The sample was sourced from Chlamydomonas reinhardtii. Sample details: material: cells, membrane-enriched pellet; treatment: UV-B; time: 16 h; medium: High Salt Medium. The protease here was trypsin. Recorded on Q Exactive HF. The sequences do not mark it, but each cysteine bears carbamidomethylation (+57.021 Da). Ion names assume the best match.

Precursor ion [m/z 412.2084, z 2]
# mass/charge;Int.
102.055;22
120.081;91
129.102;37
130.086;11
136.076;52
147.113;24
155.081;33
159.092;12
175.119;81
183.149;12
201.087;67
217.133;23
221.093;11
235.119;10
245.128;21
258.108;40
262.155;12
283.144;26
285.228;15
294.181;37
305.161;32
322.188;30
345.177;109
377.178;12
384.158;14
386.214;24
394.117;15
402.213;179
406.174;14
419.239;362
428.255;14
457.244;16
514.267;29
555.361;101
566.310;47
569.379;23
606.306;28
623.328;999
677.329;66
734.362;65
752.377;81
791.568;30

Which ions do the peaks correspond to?
175.119 (y(1) +R), 322.188 (y(2) +F), 419.239 (y(3) +P), 566.310 (y(4) +F), 623.328 (y(5) +G), 752.377 (y(6) +E), 201.087 (b(2) +AE), 258.108 (b(3) +G), 305.161 (y(2)-NH3), 402.213 (y(3)-NH3), 606.306 (y(5)-NH3), 734.362 (y(6)-H2O), 217.133 (int FP-CO), 245.128 (int FP), 102.055 (imm(E)), 120.081 (imm(F))

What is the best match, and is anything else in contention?
AEGFPFR (prob. 0.99)